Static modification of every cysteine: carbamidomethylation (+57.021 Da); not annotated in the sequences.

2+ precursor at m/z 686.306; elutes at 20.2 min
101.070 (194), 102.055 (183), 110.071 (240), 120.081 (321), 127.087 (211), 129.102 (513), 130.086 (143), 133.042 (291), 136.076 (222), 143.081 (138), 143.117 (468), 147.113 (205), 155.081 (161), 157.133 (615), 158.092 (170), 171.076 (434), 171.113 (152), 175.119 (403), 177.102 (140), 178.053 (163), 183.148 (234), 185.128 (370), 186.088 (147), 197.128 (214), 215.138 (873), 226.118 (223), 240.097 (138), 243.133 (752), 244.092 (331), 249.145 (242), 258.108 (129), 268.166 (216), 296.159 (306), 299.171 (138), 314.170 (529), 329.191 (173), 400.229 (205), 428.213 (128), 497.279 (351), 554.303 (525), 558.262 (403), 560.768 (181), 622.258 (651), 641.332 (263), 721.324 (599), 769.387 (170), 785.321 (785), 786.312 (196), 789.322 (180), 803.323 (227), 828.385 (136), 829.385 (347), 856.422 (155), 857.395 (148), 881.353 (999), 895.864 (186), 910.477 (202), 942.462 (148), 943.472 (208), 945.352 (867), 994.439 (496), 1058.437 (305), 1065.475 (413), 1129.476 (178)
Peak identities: 102.055 -> a1; 133.042 -> C(cam) immonium; 136.076 -> Y immonium; 158.092 -> y1-NH3; 175.119 -> y1; 215.138 -> a2; 243.133 -> b2; 296.159 -> b3-H2O; 314.170 -> b3; 558.262 -> y6-CH4SO; 622.258 -> y6; 721.324 -> y7-CH4SO; 785.321 -> y7; 881.353 -> y8-CH4SO; 945.352 -> y8; 994.439 -> y9-CH4SO; 1058.437 -> y9; 1065.475 -> y10-CH4SO; 1129.476 -> y10
Best match: ELALCYGGM[Oxidation]ADR
Conf.: almost certain, 99%
Modified residues: oxidation on M9
Elemental formula: C56H90N16O20S2
Matched intensity: 47%
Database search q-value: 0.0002

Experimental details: Digestion protease: trypsin. Acquisition instrument: Orbitrap Exploris 480.